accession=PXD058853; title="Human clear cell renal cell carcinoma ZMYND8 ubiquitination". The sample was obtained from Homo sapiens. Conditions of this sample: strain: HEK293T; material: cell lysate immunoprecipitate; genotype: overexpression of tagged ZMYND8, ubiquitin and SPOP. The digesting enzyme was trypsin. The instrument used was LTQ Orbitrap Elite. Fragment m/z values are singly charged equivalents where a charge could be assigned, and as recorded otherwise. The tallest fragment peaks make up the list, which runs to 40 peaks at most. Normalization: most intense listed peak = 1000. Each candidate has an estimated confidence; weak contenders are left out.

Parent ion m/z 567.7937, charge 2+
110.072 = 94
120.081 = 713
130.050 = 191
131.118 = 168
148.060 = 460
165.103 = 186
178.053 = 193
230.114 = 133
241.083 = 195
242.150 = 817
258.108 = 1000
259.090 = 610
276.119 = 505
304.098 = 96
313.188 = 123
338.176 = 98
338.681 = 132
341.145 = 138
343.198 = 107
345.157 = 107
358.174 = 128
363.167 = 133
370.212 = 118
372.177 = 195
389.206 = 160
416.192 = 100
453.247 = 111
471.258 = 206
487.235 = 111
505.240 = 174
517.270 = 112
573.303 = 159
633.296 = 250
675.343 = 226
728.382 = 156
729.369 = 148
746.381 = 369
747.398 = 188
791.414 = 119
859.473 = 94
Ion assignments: immonium F (120.081), y(1)-H2O (130.050), y(1) (148.060), int SAA (230.114), int LQ (242.150), y(2)-H2O (258.108), y(2)-NH3 (259.090), y(2) (276.119), int ALQ (313.188), int SAAI (343.198), b(3)-H2O (345.157), int QSAA (358.174), b(3) (363.167), y(3)-NH3 (372.177), y(3) (389.206), b(4)-H2O (416.192), b(5)-H2O (487.235), b(5) (505.240), y(5) (517.270), b(7) (675.343), b(8)-H2O (728.382), b(8)-NH3 (729.369), b(8) (746.381), b(9) (859.473)
Interpretation: FQSAAIGALQE
Reliability: 0.99
Mods: none
Formula: C50H79N13O17
Theoretical neutral mass: 1133.5717 Da
Precursor error: +1.0 ppm
Bonds covered: 7 of 10
Precursor neutral mass: 1133.573 Da
Cleavage: one end was not made by the enzyme
Order taken from the database: F1-S3